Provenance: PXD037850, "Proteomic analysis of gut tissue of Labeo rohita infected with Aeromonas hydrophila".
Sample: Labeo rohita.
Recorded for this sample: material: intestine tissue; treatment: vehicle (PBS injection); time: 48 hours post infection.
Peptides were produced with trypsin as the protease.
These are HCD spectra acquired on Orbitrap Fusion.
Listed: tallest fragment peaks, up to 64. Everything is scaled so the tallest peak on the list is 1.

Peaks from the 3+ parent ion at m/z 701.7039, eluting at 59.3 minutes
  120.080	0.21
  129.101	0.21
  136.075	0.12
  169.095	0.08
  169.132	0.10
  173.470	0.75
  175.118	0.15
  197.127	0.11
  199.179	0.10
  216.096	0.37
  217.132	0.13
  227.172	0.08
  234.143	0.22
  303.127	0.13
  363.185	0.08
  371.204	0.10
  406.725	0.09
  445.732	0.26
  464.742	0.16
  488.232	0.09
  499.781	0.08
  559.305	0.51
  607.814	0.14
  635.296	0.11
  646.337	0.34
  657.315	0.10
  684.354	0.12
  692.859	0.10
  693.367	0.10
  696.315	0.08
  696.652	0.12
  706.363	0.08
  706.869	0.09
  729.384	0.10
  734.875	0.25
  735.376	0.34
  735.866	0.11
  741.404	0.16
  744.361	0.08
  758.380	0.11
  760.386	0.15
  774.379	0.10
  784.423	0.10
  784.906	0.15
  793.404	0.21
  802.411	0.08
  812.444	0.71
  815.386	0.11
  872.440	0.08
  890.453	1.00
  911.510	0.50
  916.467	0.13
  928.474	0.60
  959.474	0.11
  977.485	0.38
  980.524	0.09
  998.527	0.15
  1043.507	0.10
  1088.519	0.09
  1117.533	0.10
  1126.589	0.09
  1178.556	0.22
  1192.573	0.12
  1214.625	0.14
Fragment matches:
234.143,y(2) +SK
363.185,y(3) +E
559.305,y(5) +PV
646.337,y(6) +S
793.404,y(7) +F
890.453,y(8) +P
445.732,y(8)(2+)
977.485,y(9) +S
1192.573,y(11) +SQ
741.404,b(7)
371.204,b(7)(2+)
812.444,b(8) +A
406.725,b(8)(2+)
911.510,b(9) +V
998.527,b(10) +S
499.781,b(10)(2+)
1126.589,b(11) +Q
729.384,b(14)(2+) +SPF
129.101,y(1)-H2O
872.440,y(8)-H2O
959.474,y(9)-H2O
1088.519,y(10)-NH3
980.524,b(10)-H2O
169.132,PV-CO internal
197.127,PV internal
216.096,SQ internal
303.127,SQS internal
657.315,PFSPVE internal
120.080,immonium F
Leading candidate: KPLSSVEAVSQSPFSPVESK (firm)
Modifications: none
Formula: C93H151N23O32
Intensity explained: 55%
Bond coverage: 11 of 19
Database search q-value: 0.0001
Protein: Synaptopodin-2 (H4Q32_005278, A0ABQ8N0C9)
Location: 704-723
Probable co-eluting peptide: GTVRPYQNFDPASDAQALR (3+, m/z 702.68): y(1) 175.118, y(7) 760.386, b(7) 802.411, y(9) 928.474, y(10) 1043.507, b(10) 1178.556